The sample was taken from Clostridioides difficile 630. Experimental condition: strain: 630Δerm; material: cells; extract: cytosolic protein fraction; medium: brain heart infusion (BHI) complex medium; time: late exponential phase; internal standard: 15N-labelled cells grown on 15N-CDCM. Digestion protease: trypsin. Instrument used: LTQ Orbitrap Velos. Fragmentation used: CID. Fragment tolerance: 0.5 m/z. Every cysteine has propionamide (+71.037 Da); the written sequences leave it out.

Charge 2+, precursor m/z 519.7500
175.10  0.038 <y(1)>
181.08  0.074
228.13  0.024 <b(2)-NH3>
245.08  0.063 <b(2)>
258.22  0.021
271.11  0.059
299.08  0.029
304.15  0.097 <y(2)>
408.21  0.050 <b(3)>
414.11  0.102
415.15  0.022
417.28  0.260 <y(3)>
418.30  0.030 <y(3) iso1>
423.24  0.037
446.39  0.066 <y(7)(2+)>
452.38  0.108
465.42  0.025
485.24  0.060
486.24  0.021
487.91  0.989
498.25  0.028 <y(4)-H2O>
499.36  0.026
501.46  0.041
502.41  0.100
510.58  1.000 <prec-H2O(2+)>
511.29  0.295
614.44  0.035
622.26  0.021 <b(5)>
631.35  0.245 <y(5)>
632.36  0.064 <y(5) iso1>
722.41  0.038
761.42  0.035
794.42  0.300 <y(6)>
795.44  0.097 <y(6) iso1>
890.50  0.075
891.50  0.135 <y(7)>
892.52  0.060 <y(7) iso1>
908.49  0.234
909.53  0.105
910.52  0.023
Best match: M[Oxidation]PYDVLER (secure, 99%)
Chemical formula: C45H71N11O15S; Precursor mass error: +0.3 ppm; Share of listed intensity explained: 50%; Backbone bonds with an ion: 6 of 7; From protein: GMP synthase [glutamine-hydrolyzing] (guaA, Q18CT8); Position in protein: 474-481; Taxon: Clostridioides difficile; Precursor neutral mass: 1037.485 Da